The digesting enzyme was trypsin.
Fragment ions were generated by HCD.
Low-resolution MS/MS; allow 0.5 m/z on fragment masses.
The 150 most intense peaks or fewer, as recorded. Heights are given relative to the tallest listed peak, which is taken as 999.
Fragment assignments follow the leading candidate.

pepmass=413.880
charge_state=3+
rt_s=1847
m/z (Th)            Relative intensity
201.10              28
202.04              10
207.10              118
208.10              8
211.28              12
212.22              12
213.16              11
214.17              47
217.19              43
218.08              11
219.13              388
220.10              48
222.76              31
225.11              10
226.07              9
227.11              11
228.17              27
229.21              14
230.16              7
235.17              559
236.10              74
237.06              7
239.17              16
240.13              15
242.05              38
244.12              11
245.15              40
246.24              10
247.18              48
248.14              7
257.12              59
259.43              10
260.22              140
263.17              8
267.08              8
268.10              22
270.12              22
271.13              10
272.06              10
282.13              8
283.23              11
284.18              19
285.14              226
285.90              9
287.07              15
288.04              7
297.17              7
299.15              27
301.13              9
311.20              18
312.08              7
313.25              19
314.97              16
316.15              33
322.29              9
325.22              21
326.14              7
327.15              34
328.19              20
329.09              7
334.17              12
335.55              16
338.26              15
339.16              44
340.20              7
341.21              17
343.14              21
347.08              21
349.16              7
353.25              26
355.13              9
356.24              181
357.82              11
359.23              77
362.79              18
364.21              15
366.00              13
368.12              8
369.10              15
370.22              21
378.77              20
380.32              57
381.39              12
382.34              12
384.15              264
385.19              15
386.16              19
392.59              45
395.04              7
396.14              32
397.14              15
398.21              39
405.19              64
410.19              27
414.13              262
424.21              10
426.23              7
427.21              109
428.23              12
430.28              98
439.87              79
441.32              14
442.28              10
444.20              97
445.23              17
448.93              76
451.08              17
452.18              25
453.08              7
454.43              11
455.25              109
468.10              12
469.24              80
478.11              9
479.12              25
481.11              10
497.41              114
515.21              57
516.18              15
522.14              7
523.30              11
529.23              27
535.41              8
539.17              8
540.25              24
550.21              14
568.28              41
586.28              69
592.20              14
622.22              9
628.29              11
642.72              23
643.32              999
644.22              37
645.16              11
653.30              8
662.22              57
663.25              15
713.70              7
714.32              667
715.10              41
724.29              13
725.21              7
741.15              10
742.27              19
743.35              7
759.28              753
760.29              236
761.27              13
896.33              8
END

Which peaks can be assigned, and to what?
219.13	a2
247.18	b2
347.08	y3
380.32	y7++
427.21	y4-NH3
428.23	y4-NH3 M+1
444.20	y4
445.23	y4 M+1
448.93	y8++
497.41	y9++
515.21	y5
516.18	y5 M+1
662.22	y6
663.25	y6 M+1
759.28	y7
760.29	y7 M+1

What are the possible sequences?
FVPHPFAPGDR, probability 0.95